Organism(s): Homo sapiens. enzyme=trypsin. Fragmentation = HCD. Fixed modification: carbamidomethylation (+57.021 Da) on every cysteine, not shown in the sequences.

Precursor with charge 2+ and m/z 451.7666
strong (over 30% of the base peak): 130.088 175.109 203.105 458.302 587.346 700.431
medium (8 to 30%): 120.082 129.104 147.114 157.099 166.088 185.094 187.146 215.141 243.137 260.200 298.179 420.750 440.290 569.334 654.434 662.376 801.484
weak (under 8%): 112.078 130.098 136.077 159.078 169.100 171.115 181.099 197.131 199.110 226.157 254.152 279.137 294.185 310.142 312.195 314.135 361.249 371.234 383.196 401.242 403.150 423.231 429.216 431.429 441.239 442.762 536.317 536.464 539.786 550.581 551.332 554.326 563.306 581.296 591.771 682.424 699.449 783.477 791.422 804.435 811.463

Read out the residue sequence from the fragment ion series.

Charge 2+ and m/z 451.7666 put the neutral mass of the precursor at 901.519 Da.

y fragments, read from the C-terminus, starting with one water and one proton (19.018):
y1 147.114: +128.096 = K
y2 260.200: +113.086 = L/I
y3 361.249: +101.049 = T
y4 458.302: +97.053 = P
y5 587.346: +129.044 = a mass that would fit E
y6 700.431: +113.085 = L/I
y7 801.484: +101.053 = T
Last y ion to whole peptide (MH+): 101.04 = T

Result: TTL[129.044]PTLK, incomplete where a mass is shown. I and L are not distinguished.

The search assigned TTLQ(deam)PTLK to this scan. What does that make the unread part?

129.044 Da is Q(deam), whose residues add up to 129.043.
Total: 901.512 Da calculated, 901.519 Da from the precursor.

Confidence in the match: 99%
Marked peaks: {"y1-H2O": 129.10, "y1-NH3": 130.09, "y1": 147.11, "PT-CO internal": 171.12, "a2": 175.11, "PT-H2O internal": 181.10, "b2-H2O": 185.09, "TL-CO internal": 187.15, "TL-H2O internal": 197.13, "PT internal": 199.11, "b2": 203.11, "TL internal": 215.14, "LQ(deam) internal": 243.14, "y2": 260.20, "PTL-H2O internal": 294.19, "b3-H2O": 298.18, "PTL internal": 312.20, "y3": 361.25, "y7(2+)": 401.24, "y4-H2O": 440.29, "TLQ(deam)P internal": 441.24, "prec-H2O(2+)": 442.76, "y4": 458.30, "y5-H2O": 569.33, "y5": 587.35, "y6-H2O": 682.42, "y6": 700.43, "y7-H2O": 783.48, "y7": 801.48}